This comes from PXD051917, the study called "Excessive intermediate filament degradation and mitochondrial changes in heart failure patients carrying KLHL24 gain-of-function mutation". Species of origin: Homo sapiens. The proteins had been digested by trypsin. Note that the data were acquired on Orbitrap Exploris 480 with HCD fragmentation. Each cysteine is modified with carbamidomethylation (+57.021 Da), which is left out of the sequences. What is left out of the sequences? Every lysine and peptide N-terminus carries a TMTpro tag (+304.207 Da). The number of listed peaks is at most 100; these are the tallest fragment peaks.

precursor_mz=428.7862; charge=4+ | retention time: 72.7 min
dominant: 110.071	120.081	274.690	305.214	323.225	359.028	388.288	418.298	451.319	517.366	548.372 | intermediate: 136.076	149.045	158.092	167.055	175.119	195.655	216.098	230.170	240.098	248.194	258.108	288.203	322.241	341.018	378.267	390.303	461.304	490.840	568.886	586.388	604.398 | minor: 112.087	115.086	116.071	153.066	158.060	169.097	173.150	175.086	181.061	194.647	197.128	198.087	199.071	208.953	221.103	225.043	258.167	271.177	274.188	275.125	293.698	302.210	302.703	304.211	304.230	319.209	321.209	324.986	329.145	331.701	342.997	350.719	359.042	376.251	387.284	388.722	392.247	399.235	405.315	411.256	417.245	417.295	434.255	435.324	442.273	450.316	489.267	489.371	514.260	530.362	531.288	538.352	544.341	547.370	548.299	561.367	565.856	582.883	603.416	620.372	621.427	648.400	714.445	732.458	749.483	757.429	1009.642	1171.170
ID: LVSQKPK, 0.99
Modifications: only the fixed ones | Calculated mass: 1711.1178 Da | Precursor mass error: -1.2 ppm | Bonds covered: 6 of 6 | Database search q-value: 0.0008 | Taxon: Homo sapiens | Neutral mass: 1711.116 Da | Stretches of unproven order: none
Fragment annotation: y2++ = 274.690, tag ion = 305.214, a1 = 390.303, b1 = 418.298, y1 = 451.319, a2 = 489.371, y3++ = 490.840, b2 = 517.366, y2-H2O = 530.362, y2 = 548.372, b5++ = 582.883, b3-H2O = 586.388, b3 = 604.398, internal SQK = 648.400, b4-H2O = 714.445, b4 = 732.458